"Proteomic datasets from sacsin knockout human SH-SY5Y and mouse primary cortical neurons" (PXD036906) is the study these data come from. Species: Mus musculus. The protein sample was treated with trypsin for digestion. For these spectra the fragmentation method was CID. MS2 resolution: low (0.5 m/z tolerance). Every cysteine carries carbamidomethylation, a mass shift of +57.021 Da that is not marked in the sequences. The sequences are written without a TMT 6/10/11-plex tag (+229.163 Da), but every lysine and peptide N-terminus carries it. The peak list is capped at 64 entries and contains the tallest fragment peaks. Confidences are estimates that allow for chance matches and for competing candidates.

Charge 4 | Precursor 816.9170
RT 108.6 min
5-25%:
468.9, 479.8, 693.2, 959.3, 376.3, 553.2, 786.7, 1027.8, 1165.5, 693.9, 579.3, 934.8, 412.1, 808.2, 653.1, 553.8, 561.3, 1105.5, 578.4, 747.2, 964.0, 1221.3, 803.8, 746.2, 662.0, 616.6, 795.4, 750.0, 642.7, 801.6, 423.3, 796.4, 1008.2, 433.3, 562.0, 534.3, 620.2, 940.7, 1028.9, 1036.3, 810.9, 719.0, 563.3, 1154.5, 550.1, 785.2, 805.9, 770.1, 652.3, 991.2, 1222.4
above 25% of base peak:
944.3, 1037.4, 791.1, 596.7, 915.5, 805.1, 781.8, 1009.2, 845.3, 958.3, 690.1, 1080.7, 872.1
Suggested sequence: NTDSVVIFSGEGSDELTQGYIYFHK
Estimated probability: 0.99
Theoretical neutral mass: 3263.6392 Da
Backbone bonds with an ion: 10 of 24
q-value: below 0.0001
Order not fixed by the main ion series: N1-V5, G10-E11, D14-T17, Q18-Y20, I21-K25
Fragment assignments: 944.3 is y14++; 1037.4 is y16++; 596.7 is b9++; 915.5 is y13++; 845.3 is b6+; 958.3 is b7+; 1080.7 is y17++; 872.1 is y12++; 468.9 is y5++; 1105.5 is b8+; 746.2 is b5+; 991.2 is b17++